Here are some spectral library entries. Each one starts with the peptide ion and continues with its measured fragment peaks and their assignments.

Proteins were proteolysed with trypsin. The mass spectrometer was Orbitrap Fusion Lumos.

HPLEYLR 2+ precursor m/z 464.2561
m/z 110.071 (715) "immonium H"
m/z 112.087 (11) "immonium R-17"
m/z 116.070 (10)
m/z 136.075 (17) "immonium Y"
m/z 138.066 (16)
m/z 158.092 (25) "y1-17"
m/z 175.119 (124) "y1"
m/z 183.149 (107) "int(PL-28)"
m/z 211.144 (45) "int(PL)"
m/z 235.119 (163) "b2"
m/z 271.176 (27) "y2-17"
m/z 330.192 (124) "b3-18"
m/z 340.187 (43) "int(PLE)"
m/z 406.197 (13) "int(LEY)"
m/z 434.238 (23) "y3-17"
m/z 451.265 (101) "y3"
m/z 475.255 (13)
m/z 477.245 (10) "b4"
m/z 503.247 (41) "int(PLEY)"
m/z 562.297 (15) "y4-18"
m/z 563.284 (11) "y4-17"
m/z 580.308 (263) "y4"
m/z 616.335 (14) "int(PLEYL)"
m/z 622.300 (24) "b5-18"
m/z 693.391 (323) "y5"
m/z 707.383 (17)
m/z 735.379 (16) "b6-18"
m/z 772.438 (12) "y6-18"
m/z 773.419 (36) "y6-17"
m/z 790.444 (999) "y6"
m/z 909.492 (520)
m/z 927.507 (77) "parent"
Conf.: confident

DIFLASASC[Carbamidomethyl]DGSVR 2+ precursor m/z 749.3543
m/z 120.081 (384) "immonium F"
m/z 136.076 (16)
m/z 157.133 (12) "int(LA-28)"
m/z 159.077 (17) "int(AS)"
m/z 175.119 (98) "y1"
m/z 185.128 (20) "int(LA)"
m/z 201.123 (407) "a2"
m/z 207.081 (11)
m/z 212.104 (11)
m/z 229.118 (463) "b2"
m/z 233.165 (188) "int(IF-28)"
m/z 235.075 (74)
m/z 242.114 (13)
m/z 243.150 (10)
m/z 255.132 (15)
m/z 261.159 (182) "int(IF)"
m/z 274.186 (23) "y2"
m/z 288.101 (11)
m/z 300.155 (47)
m/z 303.170 (13)
m/z 306.111 (49)
m/z 331.164 (112)
m/z 332.201 (45)
m/z 358.175 (19) "b3-18"
m/z 361.219 (19) "y3"
m/z 369.177 (34)
m/z 376.186 (522) "b3"
m/z 385.244 (11)
m/z 401.217 (30) "y4-17"
m/z 402.200 (13)
m/z 402.239 (14)
m/z 418.240 (376) "y4"
m/z 447.223 (69)
m/z 460.696 (14) "y9-18^2"
m/z 461.275 (19) "a4"
m/z 473.276 (16)
m/z 489.271 (108) "b4"
m/z 515.284 (14)
m/z 516.243 (56) "y5-17"
m/z 532.313 (21) "a5"
m/z 533.262 (55) "y5"
m/z 560.307 (30) "b5"
m/z 564.255 (24)
m/z 629.327 (22) "b6-18"
m/z 663.321 (33)
m/z 693.297 (124) "y6"
m/z 762.326 (12) "y7-18"
m/z 763.310 (14) "y7-17"
m/z 780.329 (424) "y7"
m/z 810.391 (59)
m/z 833.345 (20)
m/z 851.366 (320) "y8"
m/z 920.387 (43) "y9-18"
m/z 921.378 (30) "y9-17"
m/z 938.398 (929) "y9"
m/z 957.461 (85)
m/z 991.423 (131) "y10-18"
m/z 1009.435 (999) "y10"
m/z 1028.497 (95)
m/z 1104.505 (37) "y11-18"
m/z 1122.519 (319) "y11"
m/z 1191.560 (82)
m/z 1262.590 (31)
m/z 1269.587 (108) "y12"
Conf.: confident

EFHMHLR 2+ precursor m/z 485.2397
m/z 102.055 (14) "a1"
m/z 110.071 (452) "immonium H"
m/z 115.086 (14)
m/z 120.081 (80) "immonium F"
m/z 129.102 (36)
m/z 136.075 (25)
m/z 138.065 (13)
m/z 158.092 (23) "y1-17"
m/z 166.061 (34)
m/z 175.119 (236) "y1"
m/z 186.091 (20)
m/z 193.108 (51)
m/z 212.138 (12)
m/z 223.155 (25) "int(HL-28)"
m/z 230.419 (10)
m/z 231.112 (91)
m/z 240.134 (14)
m/z 241.111 (26) "int(HM-28)"
m/z 244.166 (31)
m/z 249.123 (191) "a2"
m/z 251.150 (55) "int(HL)"
m/z 257.138 (21) "int(FH-28)"
m/z 268.107 (19)
m/z 269.106 (109) "int(HM)"
m/z 285.134 (65) "int(FH)"
m/z 288.202 (118) "y2"
m/z 329.666 (18)
m/z 338.179 (26)
m/z 352.175 (14)
m/z 366.179 (37)
m/z 368.172 (81)
m/z 370.187 (16)
m/z 382.192 (20) "int(MHL)"
m/z 388.154 (33)
m/z 390.226 (20)
m/z 396.165 (284) "b3-18"
m/z 408.236 (49) "y3-17"
m/z 410.180 (19)
m/z 414.176 (135) "b3"
m/z 425.261 (463) "y3"
m/z 499.213 (15)
m/z 521.261 (11)
m/z 527.207 (34) "b4-18"
m/z 539.272 (49) "y4-17"
m/z 542.271 (15)
m/z 545.216 (11) "b4"
m/z 556.301 (799) "y4"
m/z 601.337 (65)
m/z 636.273 (22)
m/z 664.262 (26) "b5-18"
m/z 676.331 (24)
m/z 676.338 (29) "y5-17"
m/z 682.268 (12) "b5"
m/z 693.359 (999) "y5"
m/z 710.152 (13)
m/z 725.393 (25)
m/z 785.923 (16)
m/z 840.430 (94) "y6"
m/z 869.432 (14)
m/z 934.435 (48)
m/z 951.457 (345)
m/z 969.482 (170)
Conf.: confident

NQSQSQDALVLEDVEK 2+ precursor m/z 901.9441
m/z 101.071 (132) "immonium Q"
m/z 115.050 (130)
m/z 129.102 (119) "y1-18"
m/z 130.086 (72) "y1-17"
m/z 132.077 (637)
m/z 147.112 (180) "y1"
m/z 175.119 (105)
m/z 181.060 (90)
m/z 184.071 (78)
m/z 187.108 (57)
m/z 198.087 (122) "int(QS-18)"
m/z 199.070 (76)
m/z 209.056 (165)
m/z 213.159 (75) "int(LV)"
m/z 216.097 (269) "int(QS)"
m/z 226.082 (619) "b2-17"
m/z 243.108 (911) "b2"
m/z 258.144 (191) "y2-18"
m/z 276.155 (236) "y2"
m/z 295.103 (134)
m/z 296.086 (108)
m/z 300.156 (122) "int(DAL)"
m/z 312.129 (165) "b3-18"
m/z 313.112 (149) "b3-17"
m/z 327.128 (68)
m/z 329.156 (67)
m/z 330.140 (182) "b3"
m/z 331.124 (72) "int(SQD)"
m/z 354.140 (68)
m/z 358.160 (200) "int(LED)"
m/z 375.223 (246) "y3"
m/z 399.225 (127) "int(DALV)"
m/z 402.162 (65) "int(SQDA)"
m/z 406.134 (79)
m/z 423.162 (89)
m/z 424.147 (83)
m/z 440.187 (95) "b4-18"
m/z 441.172 (98) "b4-17"
m/z 442.157 (62)
m/z 457.228 (134) "int(VLED)"
m/z 490.249 (413) "y4"
m/z 497.235 (63)
m/z 511.179 (59)
m/z 513.190 (92)
m/z 515.247 (101)
m/z 545.228 (97) "b5"
m/z 556.298 (56)
m/z 601.283 (77) "y5-18"
m/z 614.312 (96)
m/z 619.292 (466) "y5"
m/z 626.274 (82)
m/z 730.331 (55)
m/z 732.376 (999) "y6"
m/z 824.310 (52)
m/z 831.445 (623) "y7"
m/z 944.529 (397) "y8"
m/z 1015.568 (345) "y9"
m/z 1130.592 (407) "y10"
m/z 1241.623 (127) "y11-17"
m/z 1258.662 (125)
m/z 1345.681 (535) "y12"
m/z 1456.714 (70) "y13-17"
m/z 1473.736 (62) "y13"
m/z 1560.779 (198) "y14"
Conf.: confident

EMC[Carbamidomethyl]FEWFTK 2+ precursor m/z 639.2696
m/z 102.055 (88) "a1"
m/z 104.053 (93) "immonium M"
m/z 110.071 (46)
m/z 116.016 (62)
m/z 120.081 (287) "immonium F"
m/z 129.102 (148) "y1-18"
m/z 130.086 (129) "y1-17"
m/z 133.043 (999) "immonium C(cam)"
m/z 147.113 (297) "y1"
m/z 149.074 (46)
m/z 159.091 (185) "immonium W"
m/z 167.081 (700)
m/z 175.118 (44)
m/z 185.092 (593)
m/z 189.102 (56)
m/z 213.087 (42)
m/z 215.084 (139)
m/z 221.128 (37) "int(FT-28)"
m/z 230.149 (121) "y2-18"
m/z 233.095 (581) "a2"
m/z 243.079 (161) "b2-18"
m/z 248.160 (619) "y2"
m/z 249.122 (109) "int(FT)"
m/z 260.106 (74)
m/z 263.084 (96)
m/z 277.118 (223) "int(FE)"
m/z 280.111 (308) "int(C[Carbamidomethyl]F-28)"
m/z 306.161 (117) "int(WF-28)"
m/z 308.106 (196) "int(C[Carbamidomethyl]F)"
m/z 312.099 (98)
m/z 316.128 (157) "int(EW)"
m/z 334.154 (72) "int(WF)"
m/z 375.115 (88)
m/z 377.218 (69) "y3-18"
m/z 395.228 (686) "y3"
m/z 403.109 (835) "b3-18"
m/z 417.187 (42)
m/z 421.120 (56) "b3"
m/z 431.174 (54)
m/z 435.201 (93) "int(WFT)"
m/z 437.147 (455) "int(C[Carbamidomethyl]FE)"
m/z 445.178 (90)
m/z 459.169 (82)
m/z 463.198 (258) "int(FEW)"
m/z 546.237 (42)
m/z 550.179 (82) "b4-18"
m/z 563.300 (51) "y4-18"
m/z 581.308 (733) "y4"
m/z 595.230 (46)
m/z 610.265 (40) "int(FEWF)"
m/z 623.227 (132) "int(C[Carbamidomethyl]FEW)"
m/z 679.224 (56) "b5-18"
m/z 692.340 (203) "y5-18"
m/z 710.352 (691) "y5"
m/z 770.292 (76)
m/z 810.341 (61)
m/z 822.441 (53)
m/z 839.406 (70) "y6-18"
m/z 857.417 (892) "y6"
m/z 865.302 (67) "b6-18"
m/z 973.470 (48)
m/z 999.437 (135) "y7-18"
m/z 1017.441 (105)
m/z 1017.449 (703) "y7"
Conf.: confident

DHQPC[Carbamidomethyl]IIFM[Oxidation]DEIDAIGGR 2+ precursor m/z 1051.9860
m/z 110.071 (34) "immonium H"
m/z 133.043 (15) "immonium C(cam)"
m/z 155.091 (19)
m/z 175.118 (33) "y1"
m/z 178.189 (25)
m/z 208.107 (20)
m/z 225.099 (70) "a2"
m/z 232.140 (21) "y2"
m/z 235.082 (61) "b2-18"
m/z 236.066 (69)
m/z 246.127 (22)
m/z 249.098 (23)
m/z 252.109 (32)
m/z 253.093 (999) "b2"
m/z 258.091 (75) "int(PC[Carbamidomethyl])"
m/z 266.125 (57) "int(HQ)"
m/z 270.121 (53)
m/z 289.160 (73) "y3"
m/z 294.118 (28)
m/z 343.180 (19)
m/z 345.129 (16)
m/z 346.115 (46)
m/z 353.155 (16) "a3"
m/z 363.140 (127) "b3-18"
m/z 364.123 (116) "b3-17"
m/z 369.123 (67)
m/z 371.175 (80) "int(PC[Carbamidomethyl]I)"
m/z 381.151 (599) "b3"
m/z 391.174 (17)
m/z 402.244 (21) "y4"
m/z 454.213 (32)
m/z 456.259 (18) "y5-17"
m/z 473.282 (394) "y5"
m/z 481.224 (14)
m/z 482.208 (38)
m/z 484.258 (25) "int(PC[Carbamidomethyl]II)"
m/z 588.307 (44) "y6"
m/z 638.233 (31) "b5"
m/z 701.392 (74) "y7"
m/z 723.324 (21) "a6"
m/z 751.323 (31) "b6"
m/z 755.395 (15)
m/z 812.414 (16) "y8-18"
m/z 830.435 (184) "y8"
m/z 836.402 (15) "a7"
m/z 864.399 (47) "b7"
m/z 945.457 (91) "y9"
m/z 1011.462 (35) "b8"
m/z 1028.490 (99) "y10-64"
m/z 1043.494 (17)
m/z 1092.492 (21) "y10"
m/z 1175.570 (256) "y11-64"
m/z 1239.561 (67) "y11"
m/z 1240.580 (26)
m/z 1288.655 (147) "y12-64"
m/z 1289.633 (52)
m/z 1352.671 (78)
m/z 1401.730 (73) "y13-64"
m/z 1561.736 (49)
m/z 1658.818 (609) "y15-64"
m/z 1704.787 (22) "y15-18"
m/z 1722.811 (171) "y15"
m/z 1768.871 (109)
m/z 1832.859 (77) "y16-18"
Conf.: confident